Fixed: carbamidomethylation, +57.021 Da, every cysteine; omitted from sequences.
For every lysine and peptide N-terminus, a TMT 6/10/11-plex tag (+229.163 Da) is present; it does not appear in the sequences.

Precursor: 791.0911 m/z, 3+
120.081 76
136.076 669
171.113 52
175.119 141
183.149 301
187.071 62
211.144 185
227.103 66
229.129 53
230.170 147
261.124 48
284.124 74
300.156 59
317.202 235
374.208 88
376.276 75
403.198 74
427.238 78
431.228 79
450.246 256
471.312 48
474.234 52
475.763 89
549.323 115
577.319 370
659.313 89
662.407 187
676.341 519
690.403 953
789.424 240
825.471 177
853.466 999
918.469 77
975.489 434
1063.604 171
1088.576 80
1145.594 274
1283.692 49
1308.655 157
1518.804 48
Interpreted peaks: [(175.119, "y1"), (450.246, "y4"), (676.341, "y6"), (789.424, "y7"), (918.469, "y8"), (975.489, "y9"), (1088.576, "y10"), (1145.594, "y11"), (1308.655, "y12"), (1518.804, "y14"), (317.202, "b1"), (577.319, "b3"), (690.403, "b4"), (853.466, "b5"), (1063.604, "b7"), (1283.692, "b9"), (229.129, "y2-NH3"), (659.313, "y6-NH3"), (549.323, "a3"), (662.407, "a4"), (825.471, "a5"), (171.113, "GL internal"), (183.149, "PL-CO internal"), (187.071, "GE internal"), (211.144, "PL internal"), (227.103, "PQ[+0.9840] internal"), (261.124, "PY internal"), (284.124, "PQ[+0.9840]G internal"), (300.156, "LGE internal"), (374.208, "PYL internal"), (431.228, "PLYG internal"), (120.081, "Imm-F"), (136.076, "Imm-Y"), (230.170, "cleaved tag")]
ID: SPYLYPLYGLGELPQ[+0.9840]GFAR
Estimated confidence: probable, 95%
Calculated mass: 2370.2463 Da
Explained intensity: 95%
Neutral mass: 2370.251 Da
Residues the ladder does not order: P2-Y3, P6-L7, P14-Q15, G16-A18

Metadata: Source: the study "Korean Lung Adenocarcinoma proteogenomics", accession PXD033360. Species of origin: Homo sapiens. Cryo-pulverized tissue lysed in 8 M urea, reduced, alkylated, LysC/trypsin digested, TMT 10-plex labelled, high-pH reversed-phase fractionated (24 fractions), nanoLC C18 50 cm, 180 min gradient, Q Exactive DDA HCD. Recorded for this sample: material: lung tissue; clinical group: never-smoker lung adenocarcinoma without EGFR or ALK alteration; extract: tryptic peptides, high-pH reversed-phase fraction, global proteome; fraction: 10. Digestion enzyme: trypsin. MS/MS on Q Exactive, fragmentation by HCD.